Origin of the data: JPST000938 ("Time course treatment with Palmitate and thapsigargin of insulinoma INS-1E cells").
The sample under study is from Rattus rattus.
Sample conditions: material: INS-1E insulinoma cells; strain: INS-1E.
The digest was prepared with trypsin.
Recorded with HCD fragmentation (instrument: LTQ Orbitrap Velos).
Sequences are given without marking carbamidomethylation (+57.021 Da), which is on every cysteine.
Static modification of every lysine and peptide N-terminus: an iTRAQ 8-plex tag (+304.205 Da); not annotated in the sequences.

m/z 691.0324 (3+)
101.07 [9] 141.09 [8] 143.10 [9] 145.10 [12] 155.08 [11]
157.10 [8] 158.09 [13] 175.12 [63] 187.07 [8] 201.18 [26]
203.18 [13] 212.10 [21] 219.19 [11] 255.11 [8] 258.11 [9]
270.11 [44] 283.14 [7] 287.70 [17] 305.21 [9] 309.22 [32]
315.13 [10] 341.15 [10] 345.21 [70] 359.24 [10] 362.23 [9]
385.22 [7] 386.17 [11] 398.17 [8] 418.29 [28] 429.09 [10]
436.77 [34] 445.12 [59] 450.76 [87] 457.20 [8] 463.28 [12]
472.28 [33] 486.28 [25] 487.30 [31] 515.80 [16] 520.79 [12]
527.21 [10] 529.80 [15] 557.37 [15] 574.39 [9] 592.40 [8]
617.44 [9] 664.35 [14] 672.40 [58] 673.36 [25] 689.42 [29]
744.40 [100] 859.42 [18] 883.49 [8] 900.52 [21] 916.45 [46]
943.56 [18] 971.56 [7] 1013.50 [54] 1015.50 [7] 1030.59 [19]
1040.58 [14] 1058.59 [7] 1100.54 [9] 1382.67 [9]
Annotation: 744.40 y7+; 450.76 b5++; 345.21 b3++; 175.12 y1+; 672.40 b3-NH3+; 1013.50 y10+; 916.45 y9+; 270.11 int PGD; 487.30 y4+; 689.42 b3+; 418.29 b1+; 673.36 y6+; 486.28 b6++; 212.10 int PN; 900.52 b5+; 1030.59 a7+; 943.56 a6+; 859.42 y8+; 287.70 b2++; 529.80 b7++; 557.37 b2-NH3+; 664.35 b10++; 1040.58 b7-H2O+; 158.09 y1-NH3+; 520.79 b7-H2O++; 155.08 int PG; 386.17 int AGEQ; 359.24 y3+; 341.15 int PGDA; 315.13 int GEQ; 527.21 int PGDAGE; 101.07 imm Q; 1382.67 y14+; 1100.54 y11+; 574.39 b2+; 258.11 int EQ; 305.21 whole tag; 398.17 int DPNA; 187.07 int DA; 883.49 b5-NH3+; 283.14 int PNA; 971.56 b6+; 1058.59 b7+
Suggested sequence: LRDPNASPGDAGEQAIR
Match confidence: 99%
Also possible: -
Chemical formula: C79[13C]7H143N28[15N]O30
Precursor mass error: -0.3 ppm
Bonds covered: 13 of 16
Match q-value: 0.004
Measured neutral mass: 2070.075 Da
Residues the ladder does not order: P4-N5, G12-E13, A15-I16